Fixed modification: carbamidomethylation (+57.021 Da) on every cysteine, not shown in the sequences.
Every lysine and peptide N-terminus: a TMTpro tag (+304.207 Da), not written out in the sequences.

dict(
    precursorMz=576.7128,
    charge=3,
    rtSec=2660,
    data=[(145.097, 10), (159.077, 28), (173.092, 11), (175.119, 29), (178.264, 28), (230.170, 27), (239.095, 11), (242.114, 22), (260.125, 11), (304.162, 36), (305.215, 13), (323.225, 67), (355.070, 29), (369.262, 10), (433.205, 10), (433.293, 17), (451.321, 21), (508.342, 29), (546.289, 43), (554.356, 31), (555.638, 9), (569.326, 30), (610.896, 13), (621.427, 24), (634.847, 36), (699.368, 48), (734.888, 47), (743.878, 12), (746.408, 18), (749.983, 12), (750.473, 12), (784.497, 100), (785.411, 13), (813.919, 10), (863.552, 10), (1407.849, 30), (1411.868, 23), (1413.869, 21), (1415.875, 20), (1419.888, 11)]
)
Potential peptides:
#1 KQLELGK (near certain)
PTMs: only the fixed ones
Error: +2.2 ppm
Matched intensity: 18%
From protein: Alpha-1-acid glycoprotein 1 (Orm1, Q60590)
Protein positions: 190-196
Organism: Mus musculus
What each peak is:
305.215  cleaved tag
369.262  b1^2
433.293  b2^2
451.321  y1
508.342  y2
554.356  b4^2
610.896  b5^2
621.427  y3
750.473  y4
863.552  y5

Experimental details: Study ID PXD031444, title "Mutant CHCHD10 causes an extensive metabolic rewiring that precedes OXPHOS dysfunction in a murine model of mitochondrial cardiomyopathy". The sample under study is from Mus musculus. The sample: material: heart. The sample was digested using trypsin. Data were collected with HCD fragmentation on Orbitrap Fusion Lumos.